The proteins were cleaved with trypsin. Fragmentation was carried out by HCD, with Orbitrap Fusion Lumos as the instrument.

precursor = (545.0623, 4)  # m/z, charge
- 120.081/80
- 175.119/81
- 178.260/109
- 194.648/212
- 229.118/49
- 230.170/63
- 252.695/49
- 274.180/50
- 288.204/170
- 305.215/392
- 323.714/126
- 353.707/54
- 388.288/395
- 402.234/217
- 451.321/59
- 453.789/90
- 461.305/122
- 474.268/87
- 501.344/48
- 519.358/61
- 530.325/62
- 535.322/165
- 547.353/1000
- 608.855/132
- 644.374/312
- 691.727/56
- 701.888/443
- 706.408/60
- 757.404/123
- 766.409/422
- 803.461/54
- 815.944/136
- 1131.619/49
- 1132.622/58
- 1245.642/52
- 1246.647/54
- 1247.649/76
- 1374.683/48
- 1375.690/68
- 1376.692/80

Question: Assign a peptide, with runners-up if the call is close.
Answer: NK[TMTpro]VEDAFYK[TMTpro]GELR
Assignment confidence: 0.99
Runners-up: none

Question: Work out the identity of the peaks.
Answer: 175.119 [y1 +R] | 288.204 [y2 +L] | 474.268 [y4 +GE] | 453.789 [y5^2 +K[TMTpro]] | 535.322 [y6^2 +Y] | 608.855 [y7^2 +F] | 644.374 [y8^2 +A] | 701.888 [y9^2 +D] | 766.409 [y10^2 +E] | 815.944 [y11^2 +V] | 547.353 [b2 +NK[TMTpro]] | 274.180 [b2^2] | 323.714 [b3^2 +V] | 757.404 [y10-H2O^2] | 530.325 [b2-NH3] | 519.358 [a2] | 229.118 [internal VE] | 120.081 [imm(F)] | 305.215 [cleaved tag]